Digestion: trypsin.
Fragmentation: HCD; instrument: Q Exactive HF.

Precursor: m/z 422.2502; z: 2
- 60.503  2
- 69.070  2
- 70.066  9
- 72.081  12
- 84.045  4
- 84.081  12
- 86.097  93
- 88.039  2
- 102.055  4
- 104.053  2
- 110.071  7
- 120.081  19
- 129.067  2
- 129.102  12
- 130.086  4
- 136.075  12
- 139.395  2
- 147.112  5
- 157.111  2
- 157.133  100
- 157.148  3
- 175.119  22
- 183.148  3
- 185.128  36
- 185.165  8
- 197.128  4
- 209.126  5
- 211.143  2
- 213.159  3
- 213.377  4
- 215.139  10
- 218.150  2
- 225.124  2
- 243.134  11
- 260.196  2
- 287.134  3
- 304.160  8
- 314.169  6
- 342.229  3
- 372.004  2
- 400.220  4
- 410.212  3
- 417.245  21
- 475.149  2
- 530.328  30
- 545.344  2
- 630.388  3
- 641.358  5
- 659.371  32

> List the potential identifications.
1. ALEILER, highly likely, 95%

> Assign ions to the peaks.
84.045: imm. E-H2O
86.097: imm. L/I
102.055: imm. E
157.133: a2
175.119: y1
185.128: b2
215.139: internal LE-CO
225.124: internal LE-H2O
243.134: internal LE
287.134: y2-NH3
304.160: y2
314.169: b3
400.220: y3-NH3
417.245: y3
530.328: y4
641.358: y5-H2O
659.371: y5

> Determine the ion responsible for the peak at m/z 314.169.
Identity of m/z 314.169: b3 - the first 3 residues (ALE), charge 1+.

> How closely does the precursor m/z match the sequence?
Calculated m/z: 422.2504; error: -0.4 ppm.

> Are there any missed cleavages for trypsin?
No missed cleavages.

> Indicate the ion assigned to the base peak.
The m/z 157.133 peak is a2, meaning the first 2 residues (AL), charge 1+, minus CO.